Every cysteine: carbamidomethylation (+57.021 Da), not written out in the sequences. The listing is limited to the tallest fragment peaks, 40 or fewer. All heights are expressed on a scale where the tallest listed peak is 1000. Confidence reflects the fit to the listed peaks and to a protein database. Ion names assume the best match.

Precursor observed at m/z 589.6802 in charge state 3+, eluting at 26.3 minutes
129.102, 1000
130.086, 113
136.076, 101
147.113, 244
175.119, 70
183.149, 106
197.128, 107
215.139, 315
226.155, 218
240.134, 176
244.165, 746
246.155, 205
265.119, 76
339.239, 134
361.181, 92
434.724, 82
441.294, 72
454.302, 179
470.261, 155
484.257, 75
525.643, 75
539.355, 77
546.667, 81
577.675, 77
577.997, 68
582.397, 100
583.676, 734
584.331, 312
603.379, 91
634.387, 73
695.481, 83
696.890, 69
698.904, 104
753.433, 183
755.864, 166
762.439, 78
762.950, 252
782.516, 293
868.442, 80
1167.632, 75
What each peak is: 129.102 = y1-H2O | 130.086 = y1-NH3 | 147.113 = y1 | 215.139 = a2 | 226.155 = y2-H2O | 244.165 = y2 | 339.239 = y3-H2O | 434.724 = b7-H2O^2 | 441.294 = y8^2 | 454.302 = y4 | 484.257 = b8-H2O^2 | 546.667 = y14^3 | 582.397 = y5 | 583.676 = precursor-H2O^3 | 634.387 = y11^2 | 695.481 = y6 | 696.890 = b12-H2O^2 | 698.904 = y12^2 | 753.433 = b13-H2O^2 | 762.439 = b13^2 | 762.950 = y13^2 | 782.516 = y7 | 868.442 = b7-H2O | 1167.632 = b10-H2O
Interpretation: EIKEKEEVSLKPIPK
Assignment confidence: secure
Not ruled out: none found
Mods: none
Elemental formula: C80H139N19O25
Calculated mass: 1766.0190 Da
Error: -0.1 ppm
Share of listed intensity explained: 73%
Cleavages seen: 11 of 14
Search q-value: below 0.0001
Observed mass: 1766.019 Da
Residues the ladder does not order: K5-E7, P12-I13

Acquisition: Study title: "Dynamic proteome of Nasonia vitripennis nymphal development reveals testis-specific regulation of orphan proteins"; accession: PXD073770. The biological material was derived from Nasonia vitripennis. Digestion: trypsin. Instrument of acquisition: Q Exactive HF.